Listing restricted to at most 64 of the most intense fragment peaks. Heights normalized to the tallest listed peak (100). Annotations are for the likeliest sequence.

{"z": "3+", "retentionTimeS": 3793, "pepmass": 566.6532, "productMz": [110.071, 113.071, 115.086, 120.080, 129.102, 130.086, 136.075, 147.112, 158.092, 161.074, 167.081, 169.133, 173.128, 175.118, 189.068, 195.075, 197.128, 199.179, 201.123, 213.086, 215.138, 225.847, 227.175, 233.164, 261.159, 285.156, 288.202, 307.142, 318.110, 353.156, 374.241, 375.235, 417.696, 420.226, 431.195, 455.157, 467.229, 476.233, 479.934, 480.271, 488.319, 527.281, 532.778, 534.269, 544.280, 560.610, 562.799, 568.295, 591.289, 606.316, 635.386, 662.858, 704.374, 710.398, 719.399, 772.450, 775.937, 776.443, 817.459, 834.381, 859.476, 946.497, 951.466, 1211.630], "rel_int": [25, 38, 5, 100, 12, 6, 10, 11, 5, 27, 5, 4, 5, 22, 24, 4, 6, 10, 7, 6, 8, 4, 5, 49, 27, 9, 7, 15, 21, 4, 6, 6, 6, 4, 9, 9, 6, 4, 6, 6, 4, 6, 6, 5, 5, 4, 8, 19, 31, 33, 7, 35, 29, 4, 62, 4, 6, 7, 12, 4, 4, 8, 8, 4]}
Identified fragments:
ion	m/z
y1	175.118
y2	288.202
y3	375.235
y4	488.319
y5	635.386
y6	772.450
y7	859.476
y8²⁺	527.281
y9²⁺	562.799
y10	1211.630
y10²⁺	606.316
y11²⁺	662.858
y12²⁺	719.399
y12³⁺	479.934
y13²⁺	775.937
b2	261.159
b3	374.241
y1-NH3	158.092
y12-H2O²⁺	710.398
a2	233.164
int. LS-CO	173.128
int. LL-CO	199.179
int. LS	201.123
int. LL	227.175
int. SAH[Carbamidomethyl]	353.156
imm. H	110.071
imm. F	120.080
y12³⁺ iso1	480.271
y13²⁺ iso1	776.443
Candidate: FLLLSAH[Carbamidomethyl]SHFISLR - 90%
Molecular formula: C80H124N22O19
Theoretical neutral mass: 1696.9413 Da
Mass error: -2.1 ppm
Explained intensity: 55%
Cleavages seen: 13 of 13
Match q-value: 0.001
From protein: AT-rich interactive domain-containing protein 2 (ARID2, Q68CP9)
Residues: 315-328
Taxon: Homo sapiens
Observed mass: 1696.938 Da

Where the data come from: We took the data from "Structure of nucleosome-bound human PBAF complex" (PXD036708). Source organism: Homo sapiens. The sample: strain: Expi293F; material: purified recombinant PBAF complex bound to acetylated nucleosome; treatment: DSS cross-linking with ADP-BeF3. Proteolysis was carried out with trypsin. Instrument used: Q Exactive. Fragmentation used: HCD.